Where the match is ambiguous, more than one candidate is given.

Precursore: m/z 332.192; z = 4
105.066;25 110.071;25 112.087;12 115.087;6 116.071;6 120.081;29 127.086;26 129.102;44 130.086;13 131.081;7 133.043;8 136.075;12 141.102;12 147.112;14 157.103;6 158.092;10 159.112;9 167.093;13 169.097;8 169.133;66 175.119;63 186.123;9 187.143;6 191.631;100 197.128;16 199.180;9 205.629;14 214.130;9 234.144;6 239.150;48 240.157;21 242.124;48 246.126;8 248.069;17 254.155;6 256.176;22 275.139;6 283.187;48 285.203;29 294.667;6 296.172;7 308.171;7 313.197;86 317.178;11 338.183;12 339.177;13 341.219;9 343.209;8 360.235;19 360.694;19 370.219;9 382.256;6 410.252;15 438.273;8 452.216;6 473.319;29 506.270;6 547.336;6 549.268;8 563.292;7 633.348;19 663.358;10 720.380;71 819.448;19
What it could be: {"VRGPPVSC[+57.0215]IK[+57.0215]R": "probable"}
Elemental formula: C56H100N20O15S
Intensity explained: 53%
Bonds covered: 9 of 10
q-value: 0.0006
Source protein: Lactotransferrin (LTF, P02788)
Residues: 48-58
Organism: Homo sapiens
Order not fixed by the main ion series: V1-R2
Ions assigned:
112.087,imm. R-NH3
120.081,b2-NH3++
133.043,imm. C(cam)
157.103,b3++
158.092,y1-NH3
169.133,int. PV-CO
175.119,y1
197.128,int. PV
205.629,b4++
214.130,int. RG
239.150,b2-NH3
248.069,int. SC[+57.0215]
254.155,b5++
256.176,b2
285.203,a3
296.172,b3-NH3
313.197,b3
317.178,y4++
343.209,y2-NH3
360.235,y2
360.694,y5++
382.256,a4
410.252,b4
473.319,y3
633.348,y4
720.380,y5
819.448,y6

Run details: Species listed for the study: Mycobacterium tuberculosis and Homo sapiens. Proteomic survey of sputum and blood plasma from people with active tuberculosis, latent tuberculosis and healthy individuals, aiming to find biomarkers that distinguish infection outcomes. Sample details: extract: FASP tryptic digest. Proteins were proteolysed with trypsin. Fragmentation by HCD; spectra measured on Q Exactive.